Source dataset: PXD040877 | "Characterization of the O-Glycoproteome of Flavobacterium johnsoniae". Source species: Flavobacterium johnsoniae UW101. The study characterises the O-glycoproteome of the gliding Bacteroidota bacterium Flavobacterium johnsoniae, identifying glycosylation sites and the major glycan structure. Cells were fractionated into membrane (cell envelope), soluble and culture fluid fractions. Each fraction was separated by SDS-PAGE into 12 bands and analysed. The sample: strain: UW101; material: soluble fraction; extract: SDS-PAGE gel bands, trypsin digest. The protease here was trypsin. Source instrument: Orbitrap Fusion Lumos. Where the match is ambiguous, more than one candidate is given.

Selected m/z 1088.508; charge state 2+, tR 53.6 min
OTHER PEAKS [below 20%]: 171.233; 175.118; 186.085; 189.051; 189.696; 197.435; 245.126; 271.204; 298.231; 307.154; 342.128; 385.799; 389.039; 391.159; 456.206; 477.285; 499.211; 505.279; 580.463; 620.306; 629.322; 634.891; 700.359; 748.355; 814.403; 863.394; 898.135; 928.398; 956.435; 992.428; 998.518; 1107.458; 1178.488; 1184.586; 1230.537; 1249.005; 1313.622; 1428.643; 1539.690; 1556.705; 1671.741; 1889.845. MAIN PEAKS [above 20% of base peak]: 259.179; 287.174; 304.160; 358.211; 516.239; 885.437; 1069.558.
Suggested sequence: [Delta:H(2)C(2)]-LFAFDQDEDALANALPDER
Confidence in the match: high, 85%
Other candidates: other (very low, 15%)
Theoretical neutral mass: 2175.0120 Da
Bond coverage: 16 of 18
Order not fixed by the main ion series: L1-F2, P16-D17
Identified fragments: 304.160 (y2), 259.179 (a2), 287.174 (b2), 516.239 (y4), 358.211 (b3), 885.437 (y8), 1069.558 (y10), 175.118 (y1), 1313.622 (y12), 629.322 (y5), 620.306 (b5), 700.359 (y6), 1671.741 (y15), 814.403 (y7), 1428.643 (y13), 1184.586 (y11), 998.518 (y9), 499.211 (y4-NH3), 477.285 (a4), 1539.690 (y14-NH3), 1889.845 (y17), 748.355 (b6), 1556.705 (y14), 992.428 (b8), 505.279 (b4), 391.159 (internal FDQ), 1107.458 (b9), 1178.488 (b10), 863.394 (b7), 342.128 (internal PDE), 186.085 (internal AN)